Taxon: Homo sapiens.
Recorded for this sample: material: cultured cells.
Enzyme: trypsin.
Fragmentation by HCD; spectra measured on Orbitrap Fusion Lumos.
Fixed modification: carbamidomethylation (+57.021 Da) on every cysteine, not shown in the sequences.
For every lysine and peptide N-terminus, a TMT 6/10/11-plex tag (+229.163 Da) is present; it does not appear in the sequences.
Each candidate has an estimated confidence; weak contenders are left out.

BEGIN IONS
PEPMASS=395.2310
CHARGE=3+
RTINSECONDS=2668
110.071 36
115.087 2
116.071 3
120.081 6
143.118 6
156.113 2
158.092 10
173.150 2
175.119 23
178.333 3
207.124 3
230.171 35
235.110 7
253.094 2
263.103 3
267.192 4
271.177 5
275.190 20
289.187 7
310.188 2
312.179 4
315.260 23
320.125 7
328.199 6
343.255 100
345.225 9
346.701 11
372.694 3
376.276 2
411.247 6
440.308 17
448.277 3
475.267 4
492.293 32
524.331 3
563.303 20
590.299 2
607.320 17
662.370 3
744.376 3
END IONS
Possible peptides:
* IPHDFGLR 99%
Formula: C52[13C]4H87N14[15N]O13
Calculated mass: 1182.6712 Da
Precursor error: -0.1 ppm
Source protein: Poly [ADP-ribose] polymerase 2 (PARP2, Q9UGN5)
Neutral mass: 1182.671 Da
Order not fixed by the main ion series: G6-L7
Peak identities: 175.119: y1; 345.225: y3; 492.293: y4; 607.320: y5; 744.376: y6; 372.694: y6 2+; 343.255: b1; 440.308: b2; 289.187: b3 2+; 346.701: b4 2+; 158.092: y1-NH3; 271.177: y2-NH3; 328.199: y3-NH3; 475.267: y4-NH3; 590.299: y5-NH3; 315.260: a1; 235.110: internal DF-CO; 253.094: internal HD; 263.103: internal DF; 320.125: internal DFG; 110.071: imm. H; 120.081: imm. F; 230.171: intact tag